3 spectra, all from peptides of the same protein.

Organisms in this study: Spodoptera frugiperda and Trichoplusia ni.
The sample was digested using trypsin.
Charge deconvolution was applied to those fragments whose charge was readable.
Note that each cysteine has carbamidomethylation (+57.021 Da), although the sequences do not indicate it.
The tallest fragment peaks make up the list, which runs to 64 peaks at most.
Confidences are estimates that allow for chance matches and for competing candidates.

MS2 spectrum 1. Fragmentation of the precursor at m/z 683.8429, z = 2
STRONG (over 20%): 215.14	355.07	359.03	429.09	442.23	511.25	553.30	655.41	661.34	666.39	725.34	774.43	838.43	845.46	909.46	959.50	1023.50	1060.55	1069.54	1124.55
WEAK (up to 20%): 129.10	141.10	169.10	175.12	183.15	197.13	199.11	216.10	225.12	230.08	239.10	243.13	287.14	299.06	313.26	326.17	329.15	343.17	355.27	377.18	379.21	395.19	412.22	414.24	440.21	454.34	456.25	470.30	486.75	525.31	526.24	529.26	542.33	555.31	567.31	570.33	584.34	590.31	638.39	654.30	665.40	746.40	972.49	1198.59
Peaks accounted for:
ion	m/z
y1	175.12
y3	379.21
y4	526.24
y5	654.30
y6	725.34
y7	838.43
y8	909.46
y9	1023.50
y10	1124.55
b2	243.13
b5	529.26
y6-CH4SO	661.34
y7-CH4SO	774.43
y8-CH4SO	845.46
y9-CH4SO	959.50
y10-CH4SO	1060.55
b2-H2O	225.12
b3-H2O	326.17
b4-H2O	440.21
b5-H2O	511.25
a2	215.14
int. TNA	287.14
Best hit: ELTNALAQM[Oxidation]GFR
Posterior probability: 99%

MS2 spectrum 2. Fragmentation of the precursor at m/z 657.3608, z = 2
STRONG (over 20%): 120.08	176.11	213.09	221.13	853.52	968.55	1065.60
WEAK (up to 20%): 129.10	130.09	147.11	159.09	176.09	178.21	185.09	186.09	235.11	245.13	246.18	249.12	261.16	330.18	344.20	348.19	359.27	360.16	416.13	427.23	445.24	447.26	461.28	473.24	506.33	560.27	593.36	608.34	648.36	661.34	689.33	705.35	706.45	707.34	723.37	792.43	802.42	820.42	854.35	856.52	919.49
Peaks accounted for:
ion	m/z
y1	147.11
y2	246.18
y3	359.27
y4	506.33
y5	593.36
y6	706.45
y7	853.52
y8	968.55
y9	1065.60
b2	249.12
y1-H2O	129.10
y1-NH3	130.09
a2	221.13
precursor-H2O++	648.36
int. PD-CO	185.09
int. PD	213.09
int. SF	235.11
int. FI	261.16
int. FIS-H2O	330.18
int. FIS	348.19
int. PDF	360.16
int. SFLV	447.26
int. PDFI	473.24
int. PDFIS	560.27
int. PDFISF	707.34
F immonium	120.08
Best hit: FTPDFISFLVK
Posterior probability: 99%

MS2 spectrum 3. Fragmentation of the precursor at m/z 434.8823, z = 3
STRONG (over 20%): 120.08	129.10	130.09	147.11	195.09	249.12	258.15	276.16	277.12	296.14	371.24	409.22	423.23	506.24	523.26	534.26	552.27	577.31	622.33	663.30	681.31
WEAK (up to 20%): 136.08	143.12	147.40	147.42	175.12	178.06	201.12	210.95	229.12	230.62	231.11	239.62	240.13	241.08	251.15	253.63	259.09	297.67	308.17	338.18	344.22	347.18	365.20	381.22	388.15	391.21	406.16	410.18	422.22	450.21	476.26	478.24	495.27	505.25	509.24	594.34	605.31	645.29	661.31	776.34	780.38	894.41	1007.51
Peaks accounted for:
ion	m/z
y1	147.11
y2	276.16
y3	423.23
y4	552.27
y5	681.31
y6	780.38
y8	1007.51
b3	296.14
b4	409.22
b5	523.26
b6	622.33
y1-H2O	129.10
y1-NH3	130.09
y2-H2O	258.15
y4-H2O	534.26
y5-H2O	663.30
b4-H2O	391.21
b5-H2O	505.25
b5-NH3	506.24
b5-NH3++	253.63
b6-NH3	605.31
a4	381.22
a5	495.27
a6	594.34
int. GH	195.09
int. VE-CO	201.12
int. VE	229.12
int. EE-H2O	241.08
int. EF-CO	249.12
int. HI	251.15
int. EE	259.09
int. EF	277.12
int. GHI	308.17
int. HIN	365.20
int. EEF-H2O	388.15
int. EEF	406.16
int. GHIN	422.22
F immonium	120.08
Best hit: TGHINVEEFEK
Posterior probability: 99%

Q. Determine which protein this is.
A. Peflin isoform X1 (LOC113504495, A0A7E5WR39, Trichoplusia ni).

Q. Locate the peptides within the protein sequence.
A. TGHINVEEFEK (234-244), ELTNALAQMGFR (271-282), FTPDFISFLVK (283-293).

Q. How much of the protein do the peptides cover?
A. Coverage by residue: 34 of 348 (10%).